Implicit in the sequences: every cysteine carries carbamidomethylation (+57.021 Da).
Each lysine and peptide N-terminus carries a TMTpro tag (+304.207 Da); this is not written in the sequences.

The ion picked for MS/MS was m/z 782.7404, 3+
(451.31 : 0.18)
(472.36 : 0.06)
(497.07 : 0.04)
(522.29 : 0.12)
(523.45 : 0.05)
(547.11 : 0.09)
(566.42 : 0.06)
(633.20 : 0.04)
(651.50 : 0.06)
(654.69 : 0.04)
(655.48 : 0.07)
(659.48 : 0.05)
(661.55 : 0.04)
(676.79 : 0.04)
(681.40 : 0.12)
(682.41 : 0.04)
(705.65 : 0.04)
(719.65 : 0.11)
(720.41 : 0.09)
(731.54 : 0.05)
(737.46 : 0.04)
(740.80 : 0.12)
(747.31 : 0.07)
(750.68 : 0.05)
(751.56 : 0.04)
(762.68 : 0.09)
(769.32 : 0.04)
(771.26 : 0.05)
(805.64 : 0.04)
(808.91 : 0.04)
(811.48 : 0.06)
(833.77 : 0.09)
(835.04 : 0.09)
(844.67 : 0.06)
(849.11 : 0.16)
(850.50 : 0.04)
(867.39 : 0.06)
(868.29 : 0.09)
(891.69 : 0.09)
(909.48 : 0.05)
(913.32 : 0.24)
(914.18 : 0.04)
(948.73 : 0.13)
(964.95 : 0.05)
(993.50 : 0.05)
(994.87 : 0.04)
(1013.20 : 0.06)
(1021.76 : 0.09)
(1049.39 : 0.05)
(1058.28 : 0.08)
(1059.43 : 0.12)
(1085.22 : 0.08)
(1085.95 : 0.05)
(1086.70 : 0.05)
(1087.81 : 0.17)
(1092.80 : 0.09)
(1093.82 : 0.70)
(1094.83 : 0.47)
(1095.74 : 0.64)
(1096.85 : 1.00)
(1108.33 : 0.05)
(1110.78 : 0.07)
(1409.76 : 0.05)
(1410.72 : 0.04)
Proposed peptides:
1. NSFREQLEEEEEAK [90%]
Calculated mass: 2345.1996 Da
Matched intensity: 14%
From protein: Myosin-9 (MYH9, P35579)
Order not fixed by the main ion series: N1-R4, E5-E9
Explained peaks: y1 451.31 | y2 522.29 | y2 M+1 523.45 | y3 651.50 | b9^2 719.65 | y10^2 769.32 | y5 909.48 | b12^2 913.32 | b13^2 948.73

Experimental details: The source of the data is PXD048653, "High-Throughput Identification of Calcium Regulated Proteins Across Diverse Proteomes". The sample derives from Homo sapiens. Proteome integral solubility alteration (PISA) thermal stability assays were used to find proteins whose thermostability changes with calcium, across human cell lysate, yeast lysate and mouse mitochondria. In these runs, HEK293T lysates treated with EGTA, calcium, magnesium or calcium plus magnesium were heated over a 42-62 °C gradient, and the soluble fractions were TMTpro-multiplexed and fractionated. Experimental condition: strain: HEK293T; material: cell lysate, soluble fraction after heating; treatment: thermal gradient 42-62 °C (PISA); fraction: 3. enzyme=trypsin. The instrument was Orbitrap Eclipse, and the fragmentation method was CID. The fragment scans are low resolution (about ±0.5 m/z).